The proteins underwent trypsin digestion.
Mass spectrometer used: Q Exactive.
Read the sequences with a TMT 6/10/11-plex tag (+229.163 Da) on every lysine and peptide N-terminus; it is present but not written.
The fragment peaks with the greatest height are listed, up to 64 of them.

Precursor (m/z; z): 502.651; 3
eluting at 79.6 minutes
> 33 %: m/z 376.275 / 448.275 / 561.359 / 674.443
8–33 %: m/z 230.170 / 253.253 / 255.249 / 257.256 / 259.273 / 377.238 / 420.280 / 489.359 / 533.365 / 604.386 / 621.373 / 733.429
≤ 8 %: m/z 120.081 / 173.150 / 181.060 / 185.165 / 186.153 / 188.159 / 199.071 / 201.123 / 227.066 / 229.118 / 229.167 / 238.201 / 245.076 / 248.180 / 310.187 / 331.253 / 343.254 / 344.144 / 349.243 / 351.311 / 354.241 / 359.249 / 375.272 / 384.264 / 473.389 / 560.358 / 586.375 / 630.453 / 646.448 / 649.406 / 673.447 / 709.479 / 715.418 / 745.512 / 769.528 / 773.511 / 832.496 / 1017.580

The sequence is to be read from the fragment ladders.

The precursor is at m/z 502.651, its charge is 3+, and its neutral mass is 1504.931 Da.

y ions read from the C-terminal end; the starting point is water plus a proton (19.018):
y1 376.275: +357.257 = K(+229.16)
y2 489.359: +113.084 = L/I
y3 604.386: +115.027 = D
y4 733.429: +129.043 = E
y5 832.496: +99.067 = V
Step from the final y ion to the whole peptide (MH+): 673.44 = a gap (could be K(+229.16) + S, after taking off the terminal +229.16, in either order)

From a start of one proton (1.007), the b ions read from the N-terminal end:
b1 377.238: +376.231 = F with the terminal +229.16
b2 448.275: +71.037 = A
b3 561.359: +113.084 = L/I
b4 674.443: +113.084 = L/I
b5 773.511: +99.068 = V
b7 1017.580: +244.069 = a gap (could be D + E, or M(+15.99) + P, in either order)
From the last b ion to the whole peptide (MH+ - H2O): 470.35 = a gap (could be K(+229.16) + L/I, in either order)

The peptide comes out as FALLVEDLK, calculated mass 1504.927 Da. Note that the steps do not separate L from I.

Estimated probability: 0.99
Interpreted peaks: 376.275 = y1; 489.359 = y2; 604.386 = y3; 733.429 = y4; 832.496 = y5; 377.238 = b1; 448.275 = b2; 561.359 = b3; 674.443 = b4; 773.511 = b5; 1017.580 = b7; 359.249 = y1-NH3; 586.375 = y3-H2O; 715.418 = y4-H2O; 349.243 = a1; 420.280 = a2; 533.365 = a3; 646.448 = a4; 745.512 = a5; 201.123 = int. VE-CO; 227.066 = int. ED-H2O; 229.118 = int. VE; 245.076 = int. ED; 344.144 = int. VED; 120.081 = immonium F; 230.170 = intact tag